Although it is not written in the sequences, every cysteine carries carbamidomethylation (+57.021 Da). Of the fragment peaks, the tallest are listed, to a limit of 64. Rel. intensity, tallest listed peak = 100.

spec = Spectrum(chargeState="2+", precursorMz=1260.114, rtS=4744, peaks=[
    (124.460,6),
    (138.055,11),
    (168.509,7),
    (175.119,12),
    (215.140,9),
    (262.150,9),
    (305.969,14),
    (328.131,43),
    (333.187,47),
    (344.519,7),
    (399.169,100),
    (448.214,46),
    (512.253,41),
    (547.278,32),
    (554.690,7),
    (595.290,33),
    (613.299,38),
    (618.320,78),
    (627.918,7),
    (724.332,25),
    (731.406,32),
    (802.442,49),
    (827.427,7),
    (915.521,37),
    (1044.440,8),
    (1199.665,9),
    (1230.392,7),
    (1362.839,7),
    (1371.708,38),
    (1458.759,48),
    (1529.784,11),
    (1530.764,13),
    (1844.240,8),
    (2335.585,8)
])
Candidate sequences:
  CLAALTECAASGDGNILALAVDASR	99%
Modified residues: only the fixed ones
Elemental formula: C103H175N31O38S2
Share of listed intensity explained: 53%
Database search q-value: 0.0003
Observed mass: 2518.213 Da
Identified fragments: y6 618.320, y8 802.442, y15 1458.759, y3 333.187, y4 448.214, y14 1371.708, y9 915.521, y7 731.406, y5 547.278, y1 175.119, y16 1529.784, y12 1199.665, y2 262.150, int LT 215.140

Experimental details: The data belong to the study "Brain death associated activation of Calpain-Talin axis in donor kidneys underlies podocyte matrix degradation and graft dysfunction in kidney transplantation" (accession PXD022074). The material is from Homo sapiens. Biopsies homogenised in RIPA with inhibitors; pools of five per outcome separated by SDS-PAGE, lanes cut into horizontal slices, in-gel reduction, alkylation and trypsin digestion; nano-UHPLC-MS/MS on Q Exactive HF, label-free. Experimental condition: run type: fraction series; material: kidney cortex biopsy, pooled; fraction: gel slice 09. Proteins were subjected to digestion with trypsin. Data acquired on Q Exactive HF.